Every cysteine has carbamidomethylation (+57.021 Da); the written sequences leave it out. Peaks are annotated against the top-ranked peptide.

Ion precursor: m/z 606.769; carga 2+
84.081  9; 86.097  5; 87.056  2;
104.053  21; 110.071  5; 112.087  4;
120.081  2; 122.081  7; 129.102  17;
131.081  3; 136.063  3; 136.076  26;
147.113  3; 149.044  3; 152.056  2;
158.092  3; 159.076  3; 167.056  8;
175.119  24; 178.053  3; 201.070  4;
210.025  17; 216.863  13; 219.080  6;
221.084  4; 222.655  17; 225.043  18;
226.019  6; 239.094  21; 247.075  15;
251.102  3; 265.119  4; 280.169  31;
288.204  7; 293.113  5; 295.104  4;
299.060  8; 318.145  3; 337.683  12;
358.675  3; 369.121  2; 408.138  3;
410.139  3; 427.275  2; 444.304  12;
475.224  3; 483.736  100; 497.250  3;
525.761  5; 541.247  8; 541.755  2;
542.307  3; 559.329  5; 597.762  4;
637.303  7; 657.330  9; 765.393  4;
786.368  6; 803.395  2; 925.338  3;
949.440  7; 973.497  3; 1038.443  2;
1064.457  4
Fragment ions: y1 +R = 175.119; y2 +L = 288.204; y3 +R = 444.304; y4 +D = 559.329; y4 2+ = 280.169; y5 2+ +D = 337.683; y6 +E = 803.395; y7 2+ +Y = 483.736; y8 2+ +D = 541.247; b2 +MD = 247.075; b3 +Y = 410.139; b7 = 925.338; y1-NH3 = 158.092; y3-NH3 = 427.275; y4-NH3 = 542.307; y5-NH3 = 657.330; y6-NH3 = 786.368; y7-NH3 = 949.440; y7-NH3 2+ = 475.224; y8-NH3 = 1064.457; a2 = 219.080; p-H2O 2+ = 597.762; internal YE-CO = 265.119; internal YE = 293.113; internal DYE = 408.138; L/I immonium = 86.097; M immonium = 104.053; R-NH3 immonium = 112.087; Y immonium = 136.076
Hits:
- MDYEDDRLR: 0.99
Monoisotopic mass: 1211.5241 Da; Bond coverage: 8 of 8; Source protein: Matrin-3 (MATR3, P43243); Residues: 217-225; Residues whose order the peaks leave open: none

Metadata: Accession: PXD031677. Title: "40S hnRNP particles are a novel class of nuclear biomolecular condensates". Sample organism: Homo sapiens. Digestion was done with trypsin.